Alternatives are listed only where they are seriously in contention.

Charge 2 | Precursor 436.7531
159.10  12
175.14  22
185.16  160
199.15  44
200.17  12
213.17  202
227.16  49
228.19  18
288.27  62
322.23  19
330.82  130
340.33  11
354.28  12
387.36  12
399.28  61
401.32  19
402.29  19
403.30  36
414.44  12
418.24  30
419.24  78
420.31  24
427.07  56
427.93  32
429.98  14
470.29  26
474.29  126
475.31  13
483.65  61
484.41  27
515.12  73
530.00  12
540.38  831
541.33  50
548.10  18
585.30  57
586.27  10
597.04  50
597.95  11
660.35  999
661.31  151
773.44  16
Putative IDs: {"VLWADLR": "almost certain"}
Mods: none; Chemical formula: C41H65N11O10; Monoisotopic mass: 871.4916 Da; Share of listed intensity explained: 56%; Bonds covered: 5 of 6; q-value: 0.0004; Taxon: Magallana gigas; Observed mass: 871.492 Da
Fragment assignments:
175.14  y1
185.16  a2
213.17  b2
288.27  y2
330.82  y5++
399.28  b3
403.30  y3
470.29  b4
474.29  y4
475.31  y4 isotope
585.30  b5
586.27  b5 isotope
660.35  y5
661.31  y5 isotope

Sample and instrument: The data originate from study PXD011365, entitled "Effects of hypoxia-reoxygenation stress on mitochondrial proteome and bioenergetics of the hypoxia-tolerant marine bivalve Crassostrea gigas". Origin (species): Magallana gigas. Enzyme used for proteolysis: trypsin. Fragment m/z values are accurate only to about 0.5.